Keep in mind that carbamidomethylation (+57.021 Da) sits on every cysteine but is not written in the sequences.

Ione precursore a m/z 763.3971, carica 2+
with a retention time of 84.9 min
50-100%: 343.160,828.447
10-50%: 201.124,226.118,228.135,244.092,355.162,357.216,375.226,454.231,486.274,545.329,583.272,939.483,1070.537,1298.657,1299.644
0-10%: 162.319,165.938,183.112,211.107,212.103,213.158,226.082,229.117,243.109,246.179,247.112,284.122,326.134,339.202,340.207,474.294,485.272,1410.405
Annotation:
  201.124 internal DL-CO
  211.107 b2-NH3
  226.118 internal QP
  228.135 b2
  229.117 internal DL
  243.109 internal NQ
  244.092 internal QD
  246.179 y2
  284.122 internal PAD
  326.134 b3-NH3
  343.160 b3
  355.162 internal PADA
  357.216 y3-H2O
  375.226 y3
  454.231 internal PADAV
  474.294 y4
  545.329 y5
  583.272 internal PADAVE
  828.447 y8
  939.483 y9-NH3
  1070.537 y10
  1298.657 y12
Candidates, best first: {"VQDLNQPADAVEVK": 0.99}
Modifications: none
Molecular formula: C65H108N18O24
Monoisotopic mass: 1524.7784 Da
Error: +0.8 ppm
Explained intensity: 81%
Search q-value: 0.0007

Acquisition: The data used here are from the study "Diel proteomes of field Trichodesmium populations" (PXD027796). Sample details: organism: Trichodesmium; material: colonies of mixed morphology; setting: open ocean surface, subtropical Atlantic; extract: SDS protein extract, tryptic digest. Digestion was done with trypsin. Mass spectrometer: Q Exactive HF.